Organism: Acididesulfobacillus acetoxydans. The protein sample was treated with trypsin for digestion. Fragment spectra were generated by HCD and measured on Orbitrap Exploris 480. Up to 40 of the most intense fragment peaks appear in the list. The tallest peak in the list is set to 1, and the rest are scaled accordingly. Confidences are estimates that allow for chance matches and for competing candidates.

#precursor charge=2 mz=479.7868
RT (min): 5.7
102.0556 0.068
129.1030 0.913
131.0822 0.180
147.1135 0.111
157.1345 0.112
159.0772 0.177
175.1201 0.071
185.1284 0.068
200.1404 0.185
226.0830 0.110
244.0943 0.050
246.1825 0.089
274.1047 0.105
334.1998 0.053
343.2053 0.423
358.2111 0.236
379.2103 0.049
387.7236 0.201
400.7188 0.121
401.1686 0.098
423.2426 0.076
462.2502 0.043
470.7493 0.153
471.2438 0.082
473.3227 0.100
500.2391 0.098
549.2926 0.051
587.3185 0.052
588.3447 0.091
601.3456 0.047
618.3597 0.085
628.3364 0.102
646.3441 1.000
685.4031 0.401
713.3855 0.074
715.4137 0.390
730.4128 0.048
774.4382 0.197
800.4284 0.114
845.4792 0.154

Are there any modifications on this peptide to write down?
No modifications to list.

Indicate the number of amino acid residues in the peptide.
Residue count: 9.

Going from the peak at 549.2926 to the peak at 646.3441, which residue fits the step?
The gap is 97.0515, which matches proline (P), residue mass 97.0528.

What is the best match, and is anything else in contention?
IAKPSSEVK
Match probability: 99%
Could also be: none found

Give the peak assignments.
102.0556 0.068 imm E
129.1030 0.913 y1-H2O
131.0822 0.180 unassigned
147.1135 0.111 y1
157.1345 0.112 a2
159.0772 0.177 unassigned
175.1201 0.071 unassigned
185.1284 0.068 b2
200.1404 0.185 unassigned
226.0830 0.110 unassigned
244.0943 0.050 unassigned
246.1825 0.089 y2
274.1047 0.105 unassigned
334.1998 0.053 unassigned
343.2053 0.423 unassigned
358.2111 0.236 unassigned
379.2103 0.049 y7-NH3^2
387.7236 0.201 y7^2
400.7188 0.121 unassigned
401.1686 0.098 PSSE internal
423.2426 0.076 y8^2
462.2502 0.043 unassigned
470.7493 0.153 unassigned
471.2438 0.082 unassigned
473.3227 0.100 unassigned
500.2391 0.098 PSSEV internal
549.2926 0.051 y5
587.3185 0.052 unassigned
588.3447 0.091 unassigned
601.3456 0.047 unassigned
618.3597 0.085 unassigned
628.3364 0.102 y6-H2O
646.3441 1.000 y6
685.4031 0.401 unassigned
713.3855 0.074 b7
715.4137 0.390 unassigned
730.4128 0.048 unassigned
774.4382 0.197 y7
800.4284 0.114 unassigned
845.4792 0.154 y8

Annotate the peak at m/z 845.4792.
The peak at m/z 845.4792 belongs to y8, i.e. the last 8 residues (AKPSSEVK), charge 1+.

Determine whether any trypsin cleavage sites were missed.
No missed sites.

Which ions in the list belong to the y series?
y1, y2, y5, y6, y7 and y8.

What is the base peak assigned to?
The peak at m/z 646.3441 comes from y6, that is, the last 6 residues (PSSEVK), charge 1+.